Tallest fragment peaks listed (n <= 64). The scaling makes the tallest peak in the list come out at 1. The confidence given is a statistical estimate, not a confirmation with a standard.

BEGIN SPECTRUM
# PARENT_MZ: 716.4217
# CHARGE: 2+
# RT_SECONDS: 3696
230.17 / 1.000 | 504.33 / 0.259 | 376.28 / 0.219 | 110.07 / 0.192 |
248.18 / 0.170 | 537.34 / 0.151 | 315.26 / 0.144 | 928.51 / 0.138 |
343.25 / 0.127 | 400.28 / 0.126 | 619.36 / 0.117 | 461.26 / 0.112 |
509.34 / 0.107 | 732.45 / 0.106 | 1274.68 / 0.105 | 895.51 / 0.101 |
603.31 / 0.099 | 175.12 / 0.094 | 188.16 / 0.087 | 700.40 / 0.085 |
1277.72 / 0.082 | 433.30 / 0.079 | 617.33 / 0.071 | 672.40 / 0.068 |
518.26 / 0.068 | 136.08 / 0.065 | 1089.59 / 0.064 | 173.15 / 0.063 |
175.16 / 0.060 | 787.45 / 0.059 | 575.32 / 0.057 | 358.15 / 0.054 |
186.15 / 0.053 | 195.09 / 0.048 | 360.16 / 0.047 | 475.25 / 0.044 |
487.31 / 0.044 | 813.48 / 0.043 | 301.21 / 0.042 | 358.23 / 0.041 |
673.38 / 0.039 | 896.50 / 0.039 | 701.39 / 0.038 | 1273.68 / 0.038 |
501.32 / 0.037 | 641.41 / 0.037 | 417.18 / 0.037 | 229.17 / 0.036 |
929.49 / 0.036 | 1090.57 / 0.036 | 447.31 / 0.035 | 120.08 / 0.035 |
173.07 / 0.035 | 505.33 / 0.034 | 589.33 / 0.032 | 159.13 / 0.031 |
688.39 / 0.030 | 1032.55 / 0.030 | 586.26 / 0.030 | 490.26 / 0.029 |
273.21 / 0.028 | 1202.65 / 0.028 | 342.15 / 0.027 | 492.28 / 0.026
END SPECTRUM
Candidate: [TMT6plex]-GLHYIDQK[TMT6plex] (confidence 60%); alternatively [TMT6plex]-GLHYDIQK[TMT6plex] (confidence 10%)
Peak annotations (best match): immonium H 110.07; immonium Y 136.08; tag ion 230.17; y1 376.28; b2 400.28; y2-NH3 487.31; y2 504.33; a3 509.34; b3 537.34; y3 619.36; a4 672.40; b4 700.40; y4 732.45; b5 813.48; y5 895.51; b6 928.51

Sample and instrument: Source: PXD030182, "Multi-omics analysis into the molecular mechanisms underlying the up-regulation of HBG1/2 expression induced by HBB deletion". Sample organism: Homo sapiens. The study asks how homozygous knockout of HBB in the human erythroid progenitor cell line HUDEP2 leads to up-regulation of HBG1/2 (fetal globin). Wild-type and HBB-knockout cells (three biological replicates each) were compared by ATAC-seq, RNA-seq, TMT-labelled proteomics and TiO2-enriched phosphoproteomics. Sample details: strain: HUDEP2; material: cells; mixed conditions: wild type and HBB knockout. Proteolysis: trypsin. The peptide ions were fragmented by HCD; the mass spectrometer was LTQ Orbitrap.